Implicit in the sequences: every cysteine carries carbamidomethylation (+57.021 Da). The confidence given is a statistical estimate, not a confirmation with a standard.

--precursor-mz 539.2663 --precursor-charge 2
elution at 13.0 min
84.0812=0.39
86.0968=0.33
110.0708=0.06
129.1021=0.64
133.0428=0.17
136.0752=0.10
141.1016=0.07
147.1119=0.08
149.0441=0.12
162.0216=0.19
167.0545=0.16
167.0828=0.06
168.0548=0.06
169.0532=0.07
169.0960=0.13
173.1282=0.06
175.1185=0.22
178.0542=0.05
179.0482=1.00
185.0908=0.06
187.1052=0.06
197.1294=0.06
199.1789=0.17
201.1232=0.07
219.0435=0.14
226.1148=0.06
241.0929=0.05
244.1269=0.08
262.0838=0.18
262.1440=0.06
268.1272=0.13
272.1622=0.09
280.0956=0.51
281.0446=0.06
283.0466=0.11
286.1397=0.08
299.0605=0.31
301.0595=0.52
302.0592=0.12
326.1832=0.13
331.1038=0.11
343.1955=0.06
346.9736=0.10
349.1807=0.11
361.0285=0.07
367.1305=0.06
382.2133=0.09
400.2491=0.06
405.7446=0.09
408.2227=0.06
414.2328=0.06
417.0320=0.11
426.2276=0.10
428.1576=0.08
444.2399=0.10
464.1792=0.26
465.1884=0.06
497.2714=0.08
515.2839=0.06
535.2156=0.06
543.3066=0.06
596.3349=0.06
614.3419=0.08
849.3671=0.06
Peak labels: y1 +C 179.05; y2 +T 280.10; y3 +S 367.13; y4 +P 464.18; y5 +A 535.22; b3 +VDK 343.20; b4 +T 444.24; b5 +V 543.31; b5^2 272.16; b6 +A 614.34; y2-18 262.08; b4-18 426.23; b6-18 596.33; a2 187.11; int(PST-18) 268.13; int(PST) 286.14; Imm-K-17 84.08; Imm-C(cam) 133.04
Candidates, best first:
#1 VDKTVAPSTC [0.99]
Chemical formula: C44H76N12O17S
Theoretical neutral mass: 1076.5172 Da
Precursor error: +0.8 ppm
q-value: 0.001
Observed mass: 1076.518 Da
Residues whose order the peaks leave open: V1-K3

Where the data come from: The sample derives from Mus musculus. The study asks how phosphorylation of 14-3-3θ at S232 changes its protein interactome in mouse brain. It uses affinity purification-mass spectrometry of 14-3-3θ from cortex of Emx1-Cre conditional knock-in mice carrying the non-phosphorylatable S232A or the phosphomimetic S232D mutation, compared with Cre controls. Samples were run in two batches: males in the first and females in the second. Conditions of this sample: material: cerebral cortex; genotype: 14-3-3θ S232A knock-in; sex: male; time: 3 months of age; extract: anti-14-3-3θ immunoprecipitation. The proteins had been digested by trypsin. Mass spectrometer: LTQ Orbitrap Velos. Fragmentation method: HCD.